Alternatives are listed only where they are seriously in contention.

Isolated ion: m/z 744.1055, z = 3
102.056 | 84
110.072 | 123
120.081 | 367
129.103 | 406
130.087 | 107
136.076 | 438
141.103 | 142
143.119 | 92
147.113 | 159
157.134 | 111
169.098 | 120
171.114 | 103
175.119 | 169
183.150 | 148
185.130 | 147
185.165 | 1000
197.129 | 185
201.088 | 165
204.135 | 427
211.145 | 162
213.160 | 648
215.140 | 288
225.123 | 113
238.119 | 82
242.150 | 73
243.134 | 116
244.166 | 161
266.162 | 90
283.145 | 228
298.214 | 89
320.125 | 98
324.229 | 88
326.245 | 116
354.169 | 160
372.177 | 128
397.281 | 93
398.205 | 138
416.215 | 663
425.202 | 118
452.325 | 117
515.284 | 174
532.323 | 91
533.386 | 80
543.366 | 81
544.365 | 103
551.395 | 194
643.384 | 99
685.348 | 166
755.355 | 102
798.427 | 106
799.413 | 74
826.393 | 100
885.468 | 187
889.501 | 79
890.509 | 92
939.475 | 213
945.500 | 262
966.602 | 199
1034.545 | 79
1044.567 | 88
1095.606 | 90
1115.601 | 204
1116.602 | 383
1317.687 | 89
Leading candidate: LVIALC(+57.02)SEHKIPLIKVPDGK, probability 90%
Modifications: carbamidomethylation on C6
Mass error: +1.2 ppm
Source protein: 40S ribosomal protein S12 (NCU06432, Q7RV74)
Taxon: Neurospora crassa
Neutral mass: 2229.295 Da
Ions assigned: 102.056 Imm-E; 110.072 Imm-H; 129.103 y1-H2O; 130.087 y1-NH3; 147.113 y1; 185.165 a2; 204.135 y2; 213.160 b2; 298.214 int(IAL); 324.229 int(IPL); 326.245 b3; 397.281 b4; 398.205 y4-H2O; 416.215 y4; 452.325 int(KIPL); 515.284 y5; 551.395 int(PLIKV); 643.384 y6; 966.602 y9

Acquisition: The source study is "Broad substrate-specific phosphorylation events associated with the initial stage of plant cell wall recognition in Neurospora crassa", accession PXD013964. The sample originates from Neurospora crassa. Conditions of this sample: strain: FGSC 2489; genotype: wild type; medium: Vogel's salts, pre-grown on 2% sucrose; treatment: cellobiose; dose: 0.5%; time: 2 minute. Cleavage enzyme: trypsin. MS/MS acquired on Q Exactive.